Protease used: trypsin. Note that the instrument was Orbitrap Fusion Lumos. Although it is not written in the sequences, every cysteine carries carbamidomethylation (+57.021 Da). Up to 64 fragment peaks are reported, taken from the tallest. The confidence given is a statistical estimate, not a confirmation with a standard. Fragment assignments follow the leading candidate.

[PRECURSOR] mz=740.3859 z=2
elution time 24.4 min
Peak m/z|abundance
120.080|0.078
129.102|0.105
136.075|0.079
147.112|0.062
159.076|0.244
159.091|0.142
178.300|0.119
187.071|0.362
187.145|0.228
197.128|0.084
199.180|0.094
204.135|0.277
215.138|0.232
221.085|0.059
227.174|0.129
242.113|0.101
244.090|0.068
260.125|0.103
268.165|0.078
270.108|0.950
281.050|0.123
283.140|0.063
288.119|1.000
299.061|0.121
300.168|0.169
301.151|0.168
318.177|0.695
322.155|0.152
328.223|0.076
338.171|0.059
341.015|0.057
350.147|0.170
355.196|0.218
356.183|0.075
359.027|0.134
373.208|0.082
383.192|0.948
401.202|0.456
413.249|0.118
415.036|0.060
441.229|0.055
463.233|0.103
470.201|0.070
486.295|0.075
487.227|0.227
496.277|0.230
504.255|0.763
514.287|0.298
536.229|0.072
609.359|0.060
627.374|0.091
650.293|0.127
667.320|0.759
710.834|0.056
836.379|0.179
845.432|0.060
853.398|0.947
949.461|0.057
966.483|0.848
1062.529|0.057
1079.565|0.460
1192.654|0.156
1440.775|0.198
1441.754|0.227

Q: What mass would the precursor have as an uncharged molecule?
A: 1478.757 Da, found by subtracting 1.00728 from the m/z and multiplying the difference by 2.

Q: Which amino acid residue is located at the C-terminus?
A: Lysine, symbol K.

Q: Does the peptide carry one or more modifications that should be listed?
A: No modifications to list.

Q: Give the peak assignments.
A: 147.112 -> y(1), 204.135 -> y(2), 318.177 -> y(3), 504.255 -> y(4), 667.320 -> y(5), 853.398 -> y(6), 966.483 -> y(7), 1079.565 -> y(8), 1192.654 -> y(9), 187.071 -> b(2), 288.119 -> b(3), 401.202 -> b(4), 514.287 -> b(5), 627.374 -> b(6), 129.102 -> y(1)-H2O, 300.168 -> y(3)-H2O, 301.151 -> y(3)-NH3, 487.227 -> y(4)-NH3, 650.293 -> y(5)-NH3, 836.379 -> y(6)-NH3, 949.461 -> y(7)-NH3, 270.108 -> b(3)-H2O, 383.192 -> b(4)-H2O, 496.277 -> b(5)-H2O, 609.359 -> b(6)-H2O, 159.076 -> a(2), 260.125 -> a(3), 373.208 -> a(4), 486.295 -> a(5), 187.145 -> internal TL-CO, 197.128 -> internal TL-H2O, 199.180 -> internal LL-CO, 215.138 -> internal TL, 227.174 -> internal LL, 322.155 -> internal WY-CO, 328.223 -> internal TLL, 350.147 -> internal WY, 463.233 -> internal LWY, 536.229 -> internal WYW, 136.075 -> Imm-Y, 159.091 -> Imm-W

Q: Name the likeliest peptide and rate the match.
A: DATLLLWYWNGK, probability 99%